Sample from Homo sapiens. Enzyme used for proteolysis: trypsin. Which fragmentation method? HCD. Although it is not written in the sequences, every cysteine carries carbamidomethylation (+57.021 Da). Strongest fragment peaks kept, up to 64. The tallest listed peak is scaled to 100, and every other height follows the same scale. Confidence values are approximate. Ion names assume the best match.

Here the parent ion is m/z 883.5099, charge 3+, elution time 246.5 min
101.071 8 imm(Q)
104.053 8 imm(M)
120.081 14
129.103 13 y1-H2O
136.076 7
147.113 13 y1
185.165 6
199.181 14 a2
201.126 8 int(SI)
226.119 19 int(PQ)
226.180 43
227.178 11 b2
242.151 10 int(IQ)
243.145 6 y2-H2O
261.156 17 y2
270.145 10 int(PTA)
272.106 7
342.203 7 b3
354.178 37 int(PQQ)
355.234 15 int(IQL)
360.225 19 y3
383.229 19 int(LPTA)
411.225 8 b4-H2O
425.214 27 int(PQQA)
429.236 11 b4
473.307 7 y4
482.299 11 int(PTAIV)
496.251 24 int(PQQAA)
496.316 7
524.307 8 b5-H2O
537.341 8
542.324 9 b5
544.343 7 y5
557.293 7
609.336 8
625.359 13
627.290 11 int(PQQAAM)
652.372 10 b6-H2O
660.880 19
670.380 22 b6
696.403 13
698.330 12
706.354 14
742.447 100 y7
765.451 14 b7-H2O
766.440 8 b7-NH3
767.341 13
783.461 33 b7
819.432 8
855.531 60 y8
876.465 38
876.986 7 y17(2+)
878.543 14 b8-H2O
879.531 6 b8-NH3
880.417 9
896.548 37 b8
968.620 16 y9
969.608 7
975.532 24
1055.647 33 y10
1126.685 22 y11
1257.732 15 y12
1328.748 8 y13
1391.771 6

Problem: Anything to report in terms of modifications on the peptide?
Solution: No.

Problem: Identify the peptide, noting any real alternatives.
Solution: LLDSIQLLPQQAAMASILPTAIVNK (confidence 0.99)

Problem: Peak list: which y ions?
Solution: y1, y2, y3, y4, y5, y7, y8, y9, y10, y11, y12, y13 and y17.

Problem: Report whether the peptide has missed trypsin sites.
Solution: None.